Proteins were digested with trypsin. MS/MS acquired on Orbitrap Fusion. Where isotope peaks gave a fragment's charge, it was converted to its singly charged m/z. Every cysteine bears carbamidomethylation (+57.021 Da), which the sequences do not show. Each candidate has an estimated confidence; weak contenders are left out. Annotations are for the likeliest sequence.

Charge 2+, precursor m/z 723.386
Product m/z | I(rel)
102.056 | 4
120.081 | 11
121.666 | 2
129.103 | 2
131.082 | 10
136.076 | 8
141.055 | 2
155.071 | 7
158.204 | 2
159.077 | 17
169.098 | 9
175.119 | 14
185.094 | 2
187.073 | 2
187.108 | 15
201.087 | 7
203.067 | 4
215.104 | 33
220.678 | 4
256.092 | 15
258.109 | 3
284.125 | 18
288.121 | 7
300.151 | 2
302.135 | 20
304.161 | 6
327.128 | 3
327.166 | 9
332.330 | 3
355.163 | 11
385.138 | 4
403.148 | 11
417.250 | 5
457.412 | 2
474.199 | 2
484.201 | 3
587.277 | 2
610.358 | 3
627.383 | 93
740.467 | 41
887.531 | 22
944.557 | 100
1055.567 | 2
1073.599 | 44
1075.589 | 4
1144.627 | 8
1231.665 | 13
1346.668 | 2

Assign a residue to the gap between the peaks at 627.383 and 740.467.
Difference 113.084, in line with leucine or isoleucine (L/I) (residue mass 113.084).

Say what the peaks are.
175.119: y1 +R, 304.161: y2 +E, 417.250: y3 +L, 627.383: y5 +PL, 740.467: y6 +L, 887.531: y7 +F, 944.557: y8 +G, 1073.599: y9 +E, 1144.627: y10 +A, 1231.665: y11 +S, 215.104: b2 +VD, 302.135: b3 +S, 610.358: y5-NH3, 284.125: b3-H2O, 355.163: b4-H2O, 484.201: b5-H2O, 187.108: a2, 131.082: internal SA-CO, 159.077: internal SA, 187.073: internal EG, 201.087: internal AE, 203.067: internal DS, 258.109: internal AEG, 288.121: internal SAE, 403.148: internal DSAE, 102.056: Imm-E, 120.081: Imm-F

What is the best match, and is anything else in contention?
VDSAEGFLPLLER (99%)